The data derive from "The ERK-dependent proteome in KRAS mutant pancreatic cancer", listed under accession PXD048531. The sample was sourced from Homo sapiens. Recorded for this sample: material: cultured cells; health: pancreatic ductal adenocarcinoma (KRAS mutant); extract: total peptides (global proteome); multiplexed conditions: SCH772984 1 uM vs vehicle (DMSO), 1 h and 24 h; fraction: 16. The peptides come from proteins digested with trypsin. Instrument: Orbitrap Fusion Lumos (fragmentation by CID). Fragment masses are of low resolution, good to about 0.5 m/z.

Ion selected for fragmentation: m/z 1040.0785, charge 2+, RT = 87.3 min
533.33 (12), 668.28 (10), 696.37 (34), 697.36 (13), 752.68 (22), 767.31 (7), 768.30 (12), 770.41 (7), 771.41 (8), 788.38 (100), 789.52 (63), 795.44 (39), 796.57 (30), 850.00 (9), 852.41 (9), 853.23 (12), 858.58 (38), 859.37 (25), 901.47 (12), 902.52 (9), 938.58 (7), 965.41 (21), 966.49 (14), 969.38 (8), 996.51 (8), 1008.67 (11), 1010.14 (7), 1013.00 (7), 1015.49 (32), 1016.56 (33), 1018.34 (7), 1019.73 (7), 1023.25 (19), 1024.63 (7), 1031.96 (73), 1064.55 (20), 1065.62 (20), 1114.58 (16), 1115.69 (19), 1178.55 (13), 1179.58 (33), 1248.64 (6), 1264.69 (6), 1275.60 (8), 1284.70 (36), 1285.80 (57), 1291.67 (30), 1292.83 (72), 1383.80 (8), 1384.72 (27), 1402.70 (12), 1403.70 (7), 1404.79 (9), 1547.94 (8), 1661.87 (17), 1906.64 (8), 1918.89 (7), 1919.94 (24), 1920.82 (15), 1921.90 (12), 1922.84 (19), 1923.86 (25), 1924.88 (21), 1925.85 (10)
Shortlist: {"(+304.21)-NNYVGLVNIPTASVTGR": 0.99}
Precursor mass error: -1.0 ppm
Intensity explained: 45%
Bonds covered: 8 of 16
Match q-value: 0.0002
Taxon: Homo sapiens
Measured neutral mass: 2078.142 Da
Order taken from the database: N1-N2, P10-R17
Matched peaks: 533.33 = b2, 668.28 = a3, 696.37 = b3, 697.36 = b3 13C, 767.31 = a4, 770.41 = y8-H2O, 771.41 = y8-NH3, 788.38 = y8, 789.52 = y8 13C, 795.44 = b4, 852.41 = b5, 901.47 = y9, 965.41 = b6, 966.49 = b6 13C, 1015.49 = y10, 1031.96 = precursor-NH3++, 1064.55 = b7, 1114.58 = y11, 1178.55 = b8, 1284.70 = y13, 1291.67 = b9, 1383.80 = y14